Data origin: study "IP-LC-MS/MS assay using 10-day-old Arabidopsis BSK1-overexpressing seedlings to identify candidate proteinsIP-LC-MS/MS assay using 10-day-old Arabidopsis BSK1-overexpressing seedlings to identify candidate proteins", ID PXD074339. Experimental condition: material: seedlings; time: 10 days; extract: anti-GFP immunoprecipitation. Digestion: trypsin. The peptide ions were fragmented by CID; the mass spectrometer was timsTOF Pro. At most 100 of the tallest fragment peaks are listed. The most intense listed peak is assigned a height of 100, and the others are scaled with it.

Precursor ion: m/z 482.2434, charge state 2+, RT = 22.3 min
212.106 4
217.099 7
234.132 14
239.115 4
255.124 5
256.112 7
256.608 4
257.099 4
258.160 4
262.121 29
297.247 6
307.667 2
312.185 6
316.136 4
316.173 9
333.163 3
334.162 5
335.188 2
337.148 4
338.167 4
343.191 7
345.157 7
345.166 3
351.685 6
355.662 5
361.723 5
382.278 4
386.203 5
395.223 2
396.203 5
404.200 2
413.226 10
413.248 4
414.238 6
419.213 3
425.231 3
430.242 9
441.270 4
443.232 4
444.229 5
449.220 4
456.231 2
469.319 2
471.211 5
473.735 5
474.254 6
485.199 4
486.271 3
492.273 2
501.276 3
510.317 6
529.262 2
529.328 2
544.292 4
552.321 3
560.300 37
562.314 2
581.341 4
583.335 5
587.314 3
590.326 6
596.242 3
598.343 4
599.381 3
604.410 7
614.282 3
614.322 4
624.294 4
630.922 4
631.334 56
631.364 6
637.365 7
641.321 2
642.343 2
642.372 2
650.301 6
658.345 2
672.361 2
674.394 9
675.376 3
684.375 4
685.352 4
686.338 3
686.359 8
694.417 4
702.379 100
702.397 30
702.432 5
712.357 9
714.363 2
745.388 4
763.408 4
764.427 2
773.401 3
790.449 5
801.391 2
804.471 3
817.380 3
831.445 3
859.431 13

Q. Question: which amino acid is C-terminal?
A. R = arginine.

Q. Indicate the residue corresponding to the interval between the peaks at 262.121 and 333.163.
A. Observed 71.042, residue mass 71.037, matched to alanine (A).

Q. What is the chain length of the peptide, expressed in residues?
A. Its length is 8 residues.

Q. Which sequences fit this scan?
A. NFAAFTHR [probable, 90%]

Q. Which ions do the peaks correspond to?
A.
702.379	y6
631.334	y5
560.300	y4
262.121	b2
413.226	y3
316.173	y5^2
312.185	y2
351.685	y6^2
396.203	y3-NH3
473.735	parent-NH3^2
685.352	y6-NH3
316.136	b3-NH3
684.375	y6-H2O
614.322	y5-NH3
425.231	y7^2
831.445	y7-H2O
333.163	b3
404.200	b4
395.223	y3-H2O

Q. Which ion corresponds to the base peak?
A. m/z 702.379 is labelled y6, which refers to the last 6 residues (AAFTHR), charge 1+.